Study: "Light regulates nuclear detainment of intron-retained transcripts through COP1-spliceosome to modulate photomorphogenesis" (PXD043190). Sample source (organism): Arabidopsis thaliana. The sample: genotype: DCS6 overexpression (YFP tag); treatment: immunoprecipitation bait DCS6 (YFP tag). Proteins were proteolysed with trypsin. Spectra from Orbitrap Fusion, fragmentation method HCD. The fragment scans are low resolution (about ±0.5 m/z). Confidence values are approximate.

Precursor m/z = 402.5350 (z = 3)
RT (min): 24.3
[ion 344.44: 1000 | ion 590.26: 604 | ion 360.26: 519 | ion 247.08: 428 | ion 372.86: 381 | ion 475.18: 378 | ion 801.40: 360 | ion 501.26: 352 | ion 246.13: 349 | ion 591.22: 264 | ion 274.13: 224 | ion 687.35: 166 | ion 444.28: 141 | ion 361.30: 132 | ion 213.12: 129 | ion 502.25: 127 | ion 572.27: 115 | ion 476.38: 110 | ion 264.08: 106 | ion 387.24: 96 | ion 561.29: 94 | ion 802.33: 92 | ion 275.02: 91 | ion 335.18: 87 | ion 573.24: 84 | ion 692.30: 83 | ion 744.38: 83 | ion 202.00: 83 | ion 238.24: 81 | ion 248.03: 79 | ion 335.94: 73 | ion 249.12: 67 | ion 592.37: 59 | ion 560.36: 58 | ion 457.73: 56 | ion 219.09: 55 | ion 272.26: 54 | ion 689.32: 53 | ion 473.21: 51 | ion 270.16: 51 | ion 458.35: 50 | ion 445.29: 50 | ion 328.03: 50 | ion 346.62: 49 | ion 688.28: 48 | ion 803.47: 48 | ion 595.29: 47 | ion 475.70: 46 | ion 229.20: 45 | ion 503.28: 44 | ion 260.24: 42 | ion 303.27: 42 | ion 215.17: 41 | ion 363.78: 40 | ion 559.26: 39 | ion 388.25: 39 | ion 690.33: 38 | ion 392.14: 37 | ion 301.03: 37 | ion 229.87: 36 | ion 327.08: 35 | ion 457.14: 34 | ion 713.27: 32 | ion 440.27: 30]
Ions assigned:
| m/z | ion |
|---|---|
| 238.24 | y4²⁺ |
| 264.08 | a2 |
| 274.13 | b2-H2O |
| 303.27 | y2 |
| 335.18 | y6-H2O²⁺ |
| 344.44 | y6²⁺ |
| 360.26 | y3 |
| 361.30 | y3 iso1 |
| 372.86 | y7²⁺ |
| 387.24 | b3-H2O |
| 444.28 | b4-H2O |
| 457.73 | y9²⁺ |
| 475.18 | y4 |
| 501.26 | b5-H2O |
| 502.25 | b5-H2O iso1 |
| 572.27 | y5-H2O |
| 590.26 | y5 |
| 591.22 | y5 iso1 |
| 687.35 | y6 |
| 688.28 | y6 iso1 |
| 744.38 | y7 |
| 801.40 | y8 |
| 802.33 | y8 iso1 |
Ranking:
1) QYLGGPDDGKR (confidence 99%)
Modifications: none; Theoretical neutral mass: 1204.5836 Da; Precursor mass error: -0.4 ppm; Specificity: one end was not made by the enzyme